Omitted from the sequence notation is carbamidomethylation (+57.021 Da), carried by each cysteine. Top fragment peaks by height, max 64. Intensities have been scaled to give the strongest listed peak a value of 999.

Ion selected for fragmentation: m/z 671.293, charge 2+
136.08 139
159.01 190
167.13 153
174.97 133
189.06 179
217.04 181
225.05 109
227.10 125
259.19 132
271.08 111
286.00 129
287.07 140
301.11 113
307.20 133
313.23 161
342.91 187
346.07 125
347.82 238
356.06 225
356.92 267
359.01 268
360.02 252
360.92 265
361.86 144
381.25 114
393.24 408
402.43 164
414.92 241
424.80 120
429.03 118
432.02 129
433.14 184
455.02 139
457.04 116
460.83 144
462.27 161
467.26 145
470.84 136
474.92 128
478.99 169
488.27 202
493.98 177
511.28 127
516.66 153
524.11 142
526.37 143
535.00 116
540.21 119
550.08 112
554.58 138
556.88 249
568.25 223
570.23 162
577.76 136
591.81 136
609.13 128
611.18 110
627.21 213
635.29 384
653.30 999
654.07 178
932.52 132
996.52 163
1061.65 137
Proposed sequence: SEESNM[Oxidation]CSLLR
Estimated confidence: 0.90
Could also be: none
Backbone bonds with an ion: 5 of 10
Source protein: Alcohol dehydrogenase 2 (ADH2, P28032)
Position in protein: 108-118
Organism: Solanum lycopersicum
Observed mass: 1340.571 Da
Peak annotations:
  174.97 y1
  189.06 a2
  217.04 b2
  346.07 b3
  433.14 b4
  488.27 y4
  996.52 y8

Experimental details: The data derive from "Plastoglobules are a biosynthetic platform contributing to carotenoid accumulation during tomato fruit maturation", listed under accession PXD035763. This one is from Solanum lycopersicum. Plastoglobules were isolated from chloroplasts of mature green tomato fruit and chromoplasts of ripe red fruit. Their proteomes were compared to test whether chromoplast plastoglobules act as a carotenoid biosynthesis platform. Two independent biological replicates were analysed per plastid type. Experimental condition: strain: Micro-Tom; material: fruit plastoglobules. The protease used was trypsin. Instrument used: Orbitrap Exploris 480. Fragment masses are of low resolution, good to about 0.5 m/z.